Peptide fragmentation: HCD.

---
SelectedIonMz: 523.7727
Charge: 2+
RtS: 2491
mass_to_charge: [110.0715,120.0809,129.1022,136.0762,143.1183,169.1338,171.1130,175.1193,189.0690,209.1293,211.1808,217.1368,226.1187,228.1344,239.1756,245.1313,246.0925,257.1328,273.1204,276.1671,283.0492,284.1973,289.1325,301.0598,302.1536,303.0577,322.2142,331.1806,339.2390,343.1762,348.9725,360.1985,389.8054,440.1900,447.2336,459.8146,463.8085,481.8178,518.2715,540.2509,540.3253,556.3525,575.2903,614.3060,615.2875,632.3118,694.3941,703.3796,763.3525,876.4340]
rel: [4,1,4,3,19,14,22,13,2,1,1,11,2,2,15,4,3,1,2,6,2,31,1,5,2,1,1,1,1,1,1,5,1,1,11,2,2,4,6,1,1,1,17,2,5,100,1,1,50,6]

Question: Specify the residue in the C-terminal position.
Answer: R, arginine.

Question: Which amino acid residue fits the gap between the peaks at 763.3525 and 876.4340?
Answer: Spacing 113.0815 -> leucine or isoleucine (L/I), residue mass 113.0841.

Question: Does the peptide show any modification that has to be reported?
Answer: None.

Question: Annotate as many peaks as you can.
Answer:
y1	175.1193
y4	360.1985
y5	447.2336
y6	518.2715
y7	575.2903
y8	632.3118
y9	763.3525
y10	876.4340
b2	171.1130
b3	284.1973
y4-17	343.1762
y8-18	614.3060
y8-17	615.2875
a2	143.1183
int. MG	189.0690
int. LM-28	217.1368
int. LM	245.1313
int. MGG	246.0925
int. GGAS	273.1204
int. LMG	302.1536

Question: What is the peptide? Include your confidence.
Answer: GLLMGGASGGAR 99%

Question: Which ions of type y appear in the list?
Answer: y1, y4, y5, y6, y7, y8, y9 and y10.

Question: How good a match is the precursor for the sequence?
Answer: A theoretical m/z of 523.7742 puts the error at -2.9 ppm.

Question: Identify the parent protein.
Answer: Basal cell adhesion molecule (BCAM, P50895), residues 607 to 618.